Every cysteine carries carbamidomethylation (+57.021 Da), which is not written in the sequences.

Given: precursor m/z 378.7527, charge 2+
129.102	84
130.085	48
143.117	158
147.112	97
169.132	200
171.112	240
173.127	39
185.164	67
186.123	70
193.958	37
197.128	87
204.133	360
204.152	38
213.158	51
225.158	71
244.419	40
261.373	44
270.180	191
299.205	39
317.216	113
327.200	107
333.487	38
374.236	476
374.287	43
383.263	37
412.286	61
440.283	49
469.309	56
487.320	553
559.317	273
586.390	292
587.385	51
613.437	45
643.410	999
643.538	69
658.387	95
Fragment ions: 147.112 -> y1 +K; 204.133 -> y2 +G; 317.216 -> y3 +L; 374.236 -> y4 +G; 487.320 -> y5 +L; 586.390 -> y6 +V; 643.410 -> y7 +G; 171.112 -> b2 +LG; 270.180 -> b3 +V; 383.263 -> b4 +L; 440.283 -> b5 +G; 129.102 -> y1-H2O; 130.085 -> y1-NH3; 186.123 -> y2-H2O; 299.205 -> y3-H2O; 143.117 -> a2; 412.286 -> a5; 185.164 -> internal VL-CO; 213.158 -> internal VL; 327.200 -> internal GVLG
Assignment: LGVLGLGK
Confidence: 0.99
Modifications: none | Formula: C35H65N9O9 | Calculated mass: 755.4905 Da | Error: +0.4 ppm | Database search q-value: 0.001 | Measured neutral mass: 755.491 Da

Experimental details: The peptides result from digestion with trypsin. Instrument: Orbitrap Exploris 480, HCD.